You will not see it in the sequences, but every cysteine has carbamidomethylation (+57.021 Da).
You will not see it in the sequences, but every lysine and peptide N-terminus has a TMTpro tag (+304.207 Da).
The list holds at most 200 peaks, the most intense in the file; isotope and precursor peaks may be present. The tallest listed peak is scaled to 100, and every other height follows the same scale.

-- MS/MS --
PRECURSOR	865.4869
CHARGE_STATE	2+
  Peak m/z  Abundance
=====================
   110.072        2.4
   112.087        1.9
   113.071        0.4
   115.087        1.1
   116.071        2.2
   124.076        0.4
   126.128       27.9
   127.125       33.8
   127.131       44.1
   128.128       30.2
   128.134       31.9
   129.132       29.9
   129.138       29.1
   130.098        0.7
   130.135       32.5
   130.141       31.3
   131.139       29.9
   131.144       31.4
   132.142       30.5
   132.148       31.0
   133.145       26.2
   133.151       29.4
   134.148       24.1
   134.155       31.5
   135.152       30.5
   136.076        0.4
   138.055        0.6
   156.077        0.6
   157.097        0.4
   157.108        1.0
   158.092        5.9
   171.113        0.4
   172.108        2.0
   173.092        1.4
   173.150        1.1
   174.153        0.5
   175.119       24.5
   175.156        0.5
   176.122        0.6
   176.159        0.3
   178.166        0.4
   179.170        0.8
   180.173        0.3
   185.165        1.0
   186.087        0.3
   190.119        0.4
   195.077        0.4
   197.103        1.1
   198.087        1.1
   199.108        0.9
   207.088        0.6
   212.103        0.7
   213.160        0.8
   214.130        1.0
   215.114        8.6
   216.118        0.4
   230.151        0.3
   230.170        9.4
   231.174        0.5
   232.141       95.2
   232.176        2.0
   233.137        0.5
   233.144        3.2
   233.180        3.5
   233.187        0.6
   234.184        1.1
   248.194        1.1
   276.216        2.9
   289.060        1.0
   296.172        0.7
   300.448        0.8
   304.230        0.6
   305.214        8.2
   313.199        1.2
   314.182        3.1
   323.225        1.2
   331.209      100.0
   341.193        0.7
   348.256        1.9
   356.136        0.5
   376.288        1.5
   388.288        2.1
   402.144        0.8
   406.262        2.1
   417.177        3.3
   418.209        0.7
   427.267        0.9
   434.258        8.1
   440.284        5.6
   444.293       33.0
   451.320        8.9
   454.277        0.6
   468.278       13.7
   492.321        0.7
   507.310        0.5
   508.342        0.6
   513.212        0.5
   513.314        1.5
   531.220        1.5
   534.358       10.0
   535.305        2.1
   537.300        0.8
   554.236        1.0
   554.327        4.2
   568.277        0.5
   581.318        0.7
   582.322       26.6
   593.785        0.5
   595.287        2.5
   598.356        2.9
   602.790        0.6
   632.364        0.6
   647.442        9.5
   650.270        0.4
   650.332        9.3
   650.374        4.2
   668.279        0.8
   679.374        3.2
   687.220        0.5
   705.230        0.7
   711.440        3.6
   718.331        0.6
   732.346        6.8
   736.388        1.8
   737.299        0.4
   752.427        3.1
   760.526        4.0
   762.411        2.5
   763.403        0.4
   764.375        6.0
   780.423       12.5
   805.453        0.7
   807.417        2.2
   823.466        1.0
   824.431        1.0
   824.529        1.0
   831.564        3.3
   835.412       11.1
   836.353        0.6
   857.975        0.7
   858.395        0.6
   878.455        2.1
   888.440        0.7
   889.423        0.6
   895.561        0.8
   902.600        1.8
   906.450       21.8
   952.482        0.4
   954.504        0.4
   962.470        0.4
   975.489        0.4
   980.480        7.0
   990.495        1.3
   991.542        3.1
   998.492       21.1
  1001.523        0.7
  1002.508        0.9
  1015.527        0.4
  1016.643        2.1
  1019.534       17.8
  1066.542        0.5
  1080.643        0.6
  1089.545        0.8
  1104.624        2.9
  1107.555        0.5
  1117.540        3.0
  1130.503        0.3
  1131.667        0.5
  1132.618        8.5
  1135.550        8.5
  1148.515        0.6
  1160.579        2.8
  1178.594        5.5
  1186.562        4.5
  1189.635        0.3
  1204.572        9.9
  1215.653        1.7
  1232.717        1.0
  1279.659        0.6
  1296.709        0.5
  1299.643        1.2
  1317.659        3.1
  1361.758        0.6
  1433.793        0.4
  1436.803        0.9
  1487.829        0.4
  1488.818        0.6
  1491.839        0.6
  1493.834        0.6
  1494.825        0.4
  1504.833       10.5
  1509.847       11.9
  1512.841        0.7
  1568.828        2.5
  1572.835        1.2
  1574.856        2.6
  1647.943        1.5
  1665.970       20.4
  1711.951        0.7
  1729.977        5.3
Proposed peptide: ETDNAAIIM[+15.9949]K (90%)
Modifications: oxidation on M9
Share of listed intensity explained: 56%
Backbone bonds with an ion: 9 of 9
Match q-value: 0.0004
Source protein: Glia maturation factor gamma (GMFG, O60234)
Precursor neutral mass: 1728.959 Da
Residues whose order the peaks leave open: none
Peak labels: 127.131: reporter ion, 127.125: reporter ion, 130.135: reporter ion, 128.134: reporter ion, 134.155: reporter ion, 131.144: reporter ion, 130.141: reporter ion, 132.148: reporter ion, 132.142: reporter ion, 135.152: reporter ion, 128.128: reporter ion, 129.132: reporter ion, 131.139: reporter ion, 133.151: reporter ion, 129.138: reporter ion, 126.128: reporter ion, 133.145: reporter ion, 134.148: reporter ion, 906.450: b6, 1019.534: b7, 835.412: b5, 534.358: y2-CH4SO, 647.442: y3-CH4SO, 650.332: b3, 451.320: y1, 1132.618: b8, 305.214: intact tag, 434.258: b1, 764.375: b4, 1729.977: p, 760.526: y4-CH4SO, 711.440: y3, 831.564: y5-CH4SO, 991.542: a7, 1104.624: a8, 598.356: y2, 807.417: a5, 406.262: a1, 1016.643: y7-CH4SO, 878.455: a6, 535.305: b2, 902.600: y6-CH4SO, 1215.653: b9-CH4SO, 1232.717: y9-CH4SO, 824.529: y4, 1002.508: b7-NH3, 895.561: y5, 1001.523: b7-H2O, 888.440: b6-H2O, 1080.643: y7, 1279.659: b9, 889.423: b6-NH3, 1296.709: y9, 1131.667: y8-CH4SO, 507.310: a2

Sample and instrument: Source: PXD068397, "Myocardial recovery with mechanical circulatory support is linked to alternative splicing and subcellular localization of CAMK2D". The sample derives from Homo sapiens. Proteolytic enzyme: trypsin. Acquired on Q Exactive HF-X. The software merged each recognised isotope cluster into one peak at charge 1.